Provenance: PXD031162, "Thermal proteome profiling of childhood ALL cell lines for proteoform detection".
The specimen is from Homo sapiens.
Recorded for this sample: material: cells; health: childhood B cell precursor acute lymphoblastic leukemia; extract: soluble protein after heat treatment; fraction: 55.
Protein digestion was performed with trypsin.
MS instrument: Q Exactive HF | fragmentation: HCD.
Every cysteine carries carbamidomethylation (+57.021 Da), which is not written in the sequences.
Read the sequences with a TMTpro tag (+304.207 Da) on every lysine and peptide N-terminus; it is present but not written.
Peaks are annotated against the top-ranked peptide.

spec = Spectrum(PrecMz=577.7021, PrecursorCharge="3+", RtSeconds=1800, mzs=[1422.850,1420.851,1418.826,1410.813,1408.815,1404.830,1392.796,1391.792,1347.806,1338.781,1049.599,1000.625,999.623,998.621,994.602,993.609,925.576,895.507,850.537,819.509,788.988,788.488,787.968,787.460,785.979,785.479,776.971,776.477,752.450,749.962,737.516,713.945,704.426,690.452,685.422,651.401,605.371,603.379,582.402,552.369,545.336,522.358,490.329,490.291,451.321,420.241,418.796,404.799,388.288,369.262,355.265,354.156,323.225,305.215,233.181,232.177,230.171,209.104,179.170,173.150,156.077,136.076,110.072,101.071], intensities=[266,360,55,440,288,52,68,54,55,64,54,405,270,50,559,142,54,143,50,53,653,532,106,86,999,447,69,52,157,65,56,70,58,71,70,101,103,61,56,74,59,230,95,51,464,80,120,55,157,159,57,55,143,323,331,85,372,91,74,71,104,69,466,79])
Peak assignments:
* 451.32 = y1
* 522.36 = y2
* 651.40 = y3
* 752.45 = y4
* 895.51 = y5
* 737.52 = b1
* 369.26 = b1++
* 418.80 = b2++
* 490.33 = b3++
* 605.37 = b5++
* 305.22 = tag ion
Candidate: KVE(me)TEAK - tentative, 40%